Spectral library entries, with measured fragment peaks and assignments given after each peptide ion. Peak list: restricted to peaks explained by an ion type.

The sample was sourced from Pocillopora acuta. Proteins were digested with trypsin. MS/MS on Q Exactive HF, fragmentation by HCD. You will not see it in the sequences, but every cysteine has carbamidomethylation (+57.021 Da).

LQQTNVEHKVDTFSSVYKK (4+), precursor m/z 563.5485
1173.612(346) "y10"
1074.543(388) "y9"
959.513(318) "y8"
796.376(389) "b7-NH3"
784.412(312) "y13^2"
775.404(230) "y13-H2O^2"
719.883(389) "y12^2"
711.401(999) "y6"
702.352(356) "b18^3"
628.321(345) "y16^3 iso1"
627.990(217) "y16^3"
624.372(432) "y5"
585.292(222) "b5"
537.345(205) "y4"
438.271(366) "y3"
275.207(338) "y2"
242.150(729) "b2"
225.123(394) "b2-NH3"
Probability correct: 0.99

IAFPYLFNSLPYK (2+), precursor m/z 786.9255
1241.658(245) "y10"
1144.602(147) "y9"
981.543(192) "y8"
868.456(217) "y7"
721.391(91) "y6"
621.334(164) "y10^2"
407.228(311) "y3"
374.210(102) "PYL internal"
185.128(329) "b2"
157.133(160) "a2"
147.113(173) "y1"
136.076(346) "Y immonium"
130.087(82) "y1-NH3"
129.102(373) "y1-H2O"
120.081(999) "F immonium"
Probability correct: 0.99

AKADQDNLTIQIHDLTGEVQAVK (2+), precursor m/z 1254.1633
2063.028(176) "b19"
1994.040(142) "y18"
1963.972(197) "b18"
1879.039(321) "y17"
1764.980(167) "y16"
1651.908(613) "y15"
1563.777(341) "b14"
1550.855(448) "y14"
1448.742(323) "b13"
1437.770(699) "y13"
1420.740(381) "y13-NH3"
1311.688(430) "b12"
1309.713(526) "y12"
1245.652(963) "prec-NH3^2"
1245.158(359) "prec-H2O^2"
1198.609(403) "b11"
1196.628(999) "y11"
1181.115(393) "b22^2"
1172.605(191) "b22-NH3^2"
1154.598(254) "y21^2"
1131.578(442) "b21^2"
1122.575(153) "b21-H2O^2"
1119.071(133) "y20^2"
1096.057(274) "b20^2"
1087.551(158) "b20-NH3^2"
1070.552(452) "b10"
1061.562(245) "y19^2"
1059.571(454) "y10"
1053.546(302) "b10-H2O iso1"
1052.542(250) "b10-H2O"
1032.027(246) "b19^2"
982.489(269) "b18^2"
957.464(286) "b9"
944.546(467) "y9"
940.445(140) "b9-NH3"
939.459(143) "b9-H2O"
856.415(364) "b8"
839.394(137) "b8-NH3"
831.459(314) "y8"
828.422(131) "a8"
743.333(180) "b7"
730.413(333) "y7"
629.288(479) "b6"
544.347(304) "y5"
445.278(353) "y4"
386.204(167) "b4"
317.219(185) "y3"
Probability correct: 0.99